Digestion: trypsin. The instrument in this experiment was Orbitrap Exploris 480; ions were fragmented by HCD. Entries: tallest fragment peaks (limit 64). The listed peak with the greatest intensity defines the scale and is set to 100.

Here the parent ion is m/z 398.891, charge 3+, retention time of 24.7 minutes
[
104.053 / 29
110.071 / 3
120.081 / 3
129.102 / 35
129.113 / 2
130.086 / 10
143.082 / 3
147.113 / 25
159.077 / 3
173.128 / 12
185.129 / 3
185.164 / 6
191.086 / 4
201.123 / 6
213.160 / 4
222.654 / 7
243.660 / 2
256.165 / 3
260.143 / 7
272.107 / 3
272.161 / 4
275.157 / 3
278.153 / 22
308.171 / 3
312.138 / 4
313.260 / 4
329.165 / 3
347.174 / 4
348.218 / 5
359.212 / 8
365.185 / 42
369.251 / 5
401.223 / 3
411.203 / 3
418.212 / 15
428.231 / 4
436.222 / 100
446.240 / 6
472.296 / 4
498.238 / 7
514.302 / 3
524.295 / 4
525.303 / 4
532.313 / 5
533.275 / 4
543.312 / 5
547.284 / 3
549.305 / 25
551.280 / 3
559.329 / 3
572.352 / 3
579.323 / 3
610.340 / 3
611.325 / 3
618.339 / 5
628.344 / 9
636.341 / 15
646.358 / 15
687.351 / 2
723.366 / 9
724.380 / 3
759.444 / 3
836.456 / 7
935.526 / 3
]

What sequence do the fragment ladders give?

The neutral mass calculated from the precursor m/z 398.891 and charge 3+ is 1193.651 Da.

Start at 19.018 (water plus a proton) and follow the y series from the C-terminus:
y1 147.113: +128.095 = K
y2 278.153: +131.040 = M
y3 365.185: +87.032 = S
y4 436.222: +71.037 = A
y5 549.305: +113.083 = L/I
y6 636.341: +87.036 = S
y7 723.366: +87.025 = S
y8 836.456: +113.090 = L/I
y9 935.526: +99.070 = V
Step from the last y ion to MH+: 259.13 = a gap (could be K + M, in either order)

b series, reading in from the N-terminus, initial value a proton (1.007):
b2 260.143: +259.136 = a gap (could be K + M, in either order)
b3 359.212: +99.069 = V
b4 472.296: +113.084 = L/I
b5 559.329: +87.033 = S
b6 646.358: +87.029 = S
b7 759.444: +113.086 = L/I

Together the steps give [259.136 Da]VLSSLASMK, with each open stretch written as its mass. Mass does not tell L from I, so L stands for either.

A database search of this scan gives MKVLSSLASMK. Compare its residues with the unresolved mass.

259.136 = MK (calculated 259.135)
The whole peptide comes to 1193.651 Da, against 1193.651 measured.

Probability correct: 0.99
Fragment ions: 147.113 is y1; 278.153 is y2; 365.185 is y3; 436.222 is y4; 549.305 is y5; 275.157 is y5++; 636.341 is y6; 723.366 is y7; 836.456 is y8; 935.526 is y9; 532.313 is y10++; 260.143 is b2; 359.212 is b3; 472.296 is b4; 559.329 is b5; 646.358 is b6; 759.444 is b7; 129.102 is y1-H2O; 130.086 is y1-NH3; 347.174 is y3-H2O; 418.212 is y4-H2O; 628.344 is b6-H2O; 159.077 is int. AS; 173.128 is int. LS-CO; 185.129 is int. LA; 185.164 is int. VL-CO; 201.123 is int. LS; 213.160 is int. VL; 272.161 is int. SLA; 104.053 is imm M